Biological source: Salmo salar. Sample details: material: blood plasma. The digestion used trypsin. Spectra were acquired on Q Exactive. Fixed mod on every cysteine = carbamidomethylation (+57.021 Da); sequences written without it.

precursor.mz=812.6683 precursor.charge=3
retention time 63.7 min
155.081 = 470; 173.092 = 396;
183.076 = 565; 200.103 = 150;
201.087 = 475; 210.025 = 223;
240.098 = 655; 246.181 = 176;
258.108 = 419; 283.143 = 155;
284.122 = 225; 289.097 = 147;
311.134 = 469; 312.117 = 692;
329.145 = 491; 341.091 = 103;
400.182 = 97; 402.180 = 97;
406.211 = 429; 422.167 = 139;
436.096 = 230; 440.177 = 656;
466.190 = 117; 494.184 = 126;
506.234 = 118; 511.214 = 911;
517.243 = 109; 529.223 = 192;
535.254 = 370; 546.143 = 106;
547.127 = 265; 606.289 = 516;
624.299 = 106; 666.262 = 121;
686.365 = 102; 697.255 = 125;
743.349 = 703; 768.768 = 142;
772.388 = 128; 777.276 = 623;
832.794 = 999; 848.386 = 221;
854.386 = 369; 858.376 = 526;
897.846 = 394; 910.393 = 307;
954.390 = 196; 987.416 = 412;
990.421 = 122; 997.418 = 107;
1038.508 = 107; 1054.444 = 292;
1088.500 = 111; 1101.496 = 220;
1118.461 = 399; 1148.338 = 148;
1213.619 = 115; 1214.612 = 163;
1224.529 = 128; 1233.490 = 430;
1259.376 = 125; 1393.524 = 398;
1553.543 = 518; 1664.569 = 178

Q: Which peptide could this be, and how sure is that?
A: EAEQALLQCCDMEDHAECVK, probability 98%

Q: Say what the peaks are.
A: 173.092: a2+ | 183.076: b2-H2O+ | 200.103: int QA | 201.087: b2+ | 240.098: int EQ-H2O | 246.181: y2+ | 258.108: int EQ | 289.097: int QC | 311.134: int AEQ-H2O | 312.117: b3-H2O+ | 329.145: int AEQ | 400.182: int AEQA | 402.180: int LQC | 406.211: y3+ | 436.096: int CCD | 440.177: b4-H2O+ | 511.214: b5-H2O+ | 517.243: y4-H2O+ | 529.223: b5+ | 535.254: y4+ | 606.289: y5+ | 624.299: b6-H2O+ | 697.255: y11++ | 743.349: y6+ | 768.768: y12-NH3++ | 777.276: y12++ | 832.794: y13-NH3++ | 858.376: y7+ | 897.846: y14++ | 954.390: y15++ | 987.416: y8+ | 1118.461: y9+ | 1233.490: y10+ | 1393.524: y11+ | 1553.543: y12+ | 1664.569: y13-NH3+

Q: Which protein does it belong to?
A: Albumin 1 (alb1, P21848), residues 372 to 391; it is shared, with other genes numbering 1.